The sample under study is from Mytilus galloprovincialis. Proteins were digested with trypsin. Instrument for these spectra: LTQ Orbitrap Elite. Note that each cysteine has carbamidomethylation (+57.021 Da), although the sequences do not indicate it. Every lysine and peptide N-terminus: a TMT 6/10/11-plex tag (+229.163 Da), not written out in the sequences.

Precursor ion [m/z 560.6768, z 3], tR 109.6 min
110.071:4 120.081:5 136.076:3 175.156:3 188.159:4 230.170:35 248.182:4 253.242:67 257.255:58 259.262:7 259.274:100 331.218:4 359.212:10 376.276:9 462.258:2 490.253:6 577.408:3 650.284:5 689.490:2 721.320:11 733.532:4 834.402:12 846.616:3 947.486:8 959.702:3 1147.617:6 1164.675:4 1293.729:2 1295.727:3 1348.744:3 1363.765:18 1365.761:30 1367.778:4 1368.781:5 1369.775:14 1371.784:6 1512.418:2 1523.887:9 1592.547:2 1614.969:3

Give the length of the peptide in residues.
It has 8 residues.

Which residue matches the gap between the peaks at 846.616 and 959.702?
Taking the difference yields 113.086, in agreement with leucine or isoleucine (L/I), residue mass 113.084.

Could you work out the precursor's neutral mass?
The value is 1679.009 Da, the product of (m/z − 1.00728) and 3.

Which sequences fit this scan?
EMCALLKK
Confidence: very high, 99%

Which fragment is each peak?
| m/z | ion |
|---|---|
| 230.170 | tag ion |
| 331.218 | a1 |
| 359.212 | b1 |
| 376.276 | y1 |
| 462.258 | a2 |
| 490.253 | b2 |
| 650.284 | b3 |
| 721.320 | b4 |
| 733.532 | y2 |
| 834.402 | b5 |
| 846.616 | y3 |
| 947.486 | b6 |
| 959.702 | y4 |

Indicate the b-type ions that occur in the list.
b1, b2, b3, b4, b5 and b6.

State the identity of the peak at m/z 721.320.
m/z 721.320 is identified as b4, representing the first 4 residues (EMCA), charge 1+.

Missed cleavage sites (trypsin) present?
1 missed: after K7.

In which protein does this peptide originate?
EF-hand domain-containing protein (MGAL_10B077655, A0A8B6E1Q4), residues 158 to 165 (not unique: other genes encoding it, 2).